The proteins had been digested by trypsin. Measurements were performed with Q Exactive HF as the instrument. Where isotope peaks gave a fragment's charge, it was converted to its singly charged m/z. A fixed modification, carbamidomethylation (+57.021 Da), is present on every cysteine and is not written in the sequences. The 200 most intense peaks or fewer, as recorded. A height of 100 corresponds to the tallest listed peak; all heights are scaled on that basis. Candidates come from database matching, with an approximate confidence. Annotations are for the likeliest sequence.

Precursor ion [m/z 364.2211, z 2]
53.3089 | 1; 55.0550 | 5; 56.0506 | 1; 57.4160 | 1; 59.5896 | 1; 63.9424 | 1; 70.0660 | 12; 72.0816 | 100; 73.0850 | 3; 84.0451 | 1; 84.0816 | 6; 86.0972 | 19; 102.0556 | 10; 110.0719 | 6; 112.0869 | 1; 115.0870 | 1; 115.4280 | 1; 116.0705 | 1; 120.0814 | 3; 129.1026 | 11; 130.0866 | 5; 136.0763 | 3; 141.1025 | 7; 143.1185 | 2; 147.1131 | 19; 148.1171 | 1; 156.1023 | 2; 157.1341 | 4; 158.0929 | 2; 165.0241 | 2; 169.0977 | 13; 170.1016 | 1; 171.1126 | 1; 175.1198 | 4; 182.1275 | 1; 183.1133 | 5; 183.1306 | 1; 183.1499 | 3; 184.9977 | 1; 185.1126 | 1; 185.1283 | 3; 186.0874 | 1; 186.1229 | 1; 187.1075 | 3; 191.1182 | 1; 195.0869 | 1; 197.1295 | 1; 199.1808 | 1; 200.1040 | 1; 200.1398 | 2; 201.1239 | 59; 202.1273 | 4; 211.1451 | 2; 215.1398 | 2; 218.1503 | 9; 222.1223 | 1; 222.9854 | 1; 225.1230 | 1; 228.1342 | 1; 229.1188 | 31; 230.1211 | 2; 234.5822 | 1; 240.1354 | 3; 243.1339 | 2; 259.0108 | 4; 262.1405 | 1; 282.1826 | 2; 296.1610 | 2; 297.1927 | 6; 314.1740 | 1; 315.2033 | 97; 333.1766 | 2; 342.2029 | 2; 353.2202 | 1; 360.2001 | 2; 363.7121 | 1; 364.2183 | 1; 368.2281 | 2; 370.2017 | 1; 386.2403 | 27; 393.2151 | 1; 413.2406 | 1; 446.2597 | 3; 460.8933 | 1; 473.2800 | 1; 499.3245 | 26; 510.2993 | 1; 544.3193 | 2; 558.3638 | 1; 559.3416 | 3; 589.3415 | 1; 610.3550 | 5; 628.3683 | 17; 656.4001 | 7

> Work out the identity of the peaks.
147.1131 -> y1, 218.1503 -> y2, 315.2033 -> y3, 386.2403 -> y4, 499.3245 -> y5, 628.3683 -> y6, 229.1188 -> b2, 342.2029 -> b3, 413.2406 -> b4, 129.1026 -> y1-H2O, 130.0866 -> y1-NH3, 200.1398 -> y2-H2O, 297.1927 -> y3-H2O, 368.2281 -> y4-H2O, 185.1126 -> y4-NH3++, 610.3550 -> y6-H2O, 201.1239 -> a2, 141.1025 -> internal-AP-CO, 157.1341 -> internal-IA-CO, 169.0977 -> internal-AP, 185.1283 -> internal-IA, 215.1398 -> internal-EI-CO, 225.1230 -> internal-EI-H2O, 240.1354 -> internal-APA, 243.1339 -> internal-EI, 282.1826 -> internal-IAP, 296.1610 -> internal-EIA-H2O, 314.1740 -> internal-EIA, 353.2202 -> internal-IAPA, 70.0660 -> Imm-P, 72.0816 -> Imm-V, 84.0451 -> Imm-E-H2O, 84.0816 -> Imm-K-NH3, 86.0972 -> Imm-L/I, 102.0556 -> Imm-E, 73.0850 -> Imm-V M+1, 148.1171 -> y1 M+1, 170.1016 -> internal-AP M+1, 202.1273 -> a2 M+1, 230.1211 -> b2 M+1

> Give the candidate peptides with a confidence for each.
1. VEIAPAK	0.99

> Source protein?
Pyruvate carboxylase (SMACR_05967, A0A8S8ZUM7), residues 262 to 268.

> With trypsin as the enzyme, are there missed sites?
None were missed.

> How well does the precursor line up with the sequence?
theoretical_mz=364.2211; error=+0.1 ppm.

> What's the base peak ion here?
That's Imm-V at m/z 72.0816, in other words the immonium ion of valine.